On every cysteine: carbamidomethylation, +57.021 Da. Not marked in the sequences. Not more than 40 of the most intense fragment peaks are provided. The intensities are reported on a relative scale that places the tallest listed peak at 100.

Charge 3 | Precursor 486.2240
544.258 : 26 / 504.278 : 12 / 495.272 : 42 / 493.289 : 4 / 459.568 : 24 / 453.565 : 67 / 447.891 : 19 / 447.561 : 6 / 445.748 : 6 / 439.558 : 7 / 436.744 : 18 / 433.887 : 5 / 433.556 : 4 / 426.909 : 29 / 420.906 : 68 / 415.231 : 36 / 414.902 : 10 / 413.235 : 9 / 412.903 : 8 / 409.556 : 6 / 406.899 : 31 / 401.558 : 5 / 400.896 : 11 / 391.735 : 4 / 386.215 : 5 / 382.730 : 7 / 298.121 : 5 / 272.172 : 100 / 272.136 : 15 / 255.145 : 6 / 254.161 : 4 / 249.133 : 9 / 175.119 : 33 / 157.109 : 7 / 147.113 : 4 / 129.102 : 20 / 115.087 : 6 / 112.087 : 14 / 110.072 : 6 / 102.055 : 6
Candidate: no reliable match
Observed mass: 1455.650 Da

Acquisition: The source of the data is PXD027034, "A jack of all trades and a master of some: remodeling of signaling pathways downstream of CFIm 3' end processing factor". organism=Homo sapiens. Urea lysis, reduction and alkylation, Lys-C/trypsin digestion, C18 desalting, TMT 6-plex labelling, IMAC phosphopeptide enrichment; nano-LC C18 90 min gradient, Q Exactive HF, top-10 data-dependent acquisition. Sample conditions: material: cultured cells (cell line). MS instrument: Q Exactive HF.